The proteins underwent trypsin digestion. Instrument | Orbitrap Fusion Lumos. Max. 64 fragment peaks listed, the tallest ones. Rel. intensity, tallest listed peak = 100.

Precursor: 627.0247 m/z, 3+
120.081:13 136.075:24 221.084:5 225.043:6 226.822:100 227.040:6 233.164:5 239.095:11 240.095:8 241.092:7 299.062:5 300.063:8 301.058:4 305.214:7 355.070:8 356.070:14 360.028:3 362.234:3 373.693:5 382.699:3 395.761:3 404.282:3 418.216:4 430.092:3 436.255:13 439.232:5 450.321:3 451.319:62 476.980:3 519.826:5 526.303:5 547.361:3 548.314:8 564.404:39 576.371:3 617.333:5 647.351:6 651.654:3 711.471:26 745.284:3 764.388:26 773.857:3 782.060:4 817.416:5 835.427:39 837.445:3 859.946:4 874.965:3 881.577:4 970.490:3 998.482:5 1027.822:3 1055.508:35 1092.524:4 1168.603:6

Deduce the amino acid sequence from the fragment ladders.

Since the precursor at m/z 627.0247 has charge 3+, its neutral mass is 1878.052 Da.

Reading the y ions from the C-terminus, with water plus a proton (19.018) as the start:
y1 451.319: +432.301 = K(+304.21)
y2 564.404: +113.085 = L/I
y3 711.471: +147.067 = F
y5 881.577: +170.106 = a gap that fits A + V, or G + L/I (order open)
Difference between MH+ and the last y ion: 997.48 = an unread stretch

For the b series, read from the N-terminus and start from a proton (1.007):
b1 362.234: +361.227 = G with the terminal +304.21
b2 548.314: +186.080 = W
b4 764.388: +216.074 = a gap that fits C + L/I, or D + T, or E + S (order open)
b5 835.427: +71.039 = A
b6 998.482: +163.055 = Y
b7 1055.508: +57.026 = G
b8 1168.603: +113.095 = L/I
From the end of the b ladder to the whole peptide (MH+, less water): 692.45 = an unread stretch

That gives [+304.2071]-GW(216.074 Da)AYGLFLK[+304.2071]; these steps do not settle the rest. I and L are not distinguished.

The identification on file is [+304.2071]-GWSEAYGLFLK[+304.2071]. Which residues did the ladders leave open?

- SE: calculated 216.075, observed 216.074
Peptide mass: 1878.054 Da (calculated).

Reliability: confident, 99%
Identified fragments: 451.32 = y1, 564.40 = y2, 835.43 = b5, 1055.51 = b7, 711.47 = y3, 764.39 = b4, 136.08 = imm Y, 120.08 = imm F, 548.31 = b2, 305.21 = tag ion, 1168.60 = b8, 817.42 = b5-H2O, 617.33 = b3-H2O, 998.48 = b6, 881.58 = y5, 362.23 = b1, 970.49 = a6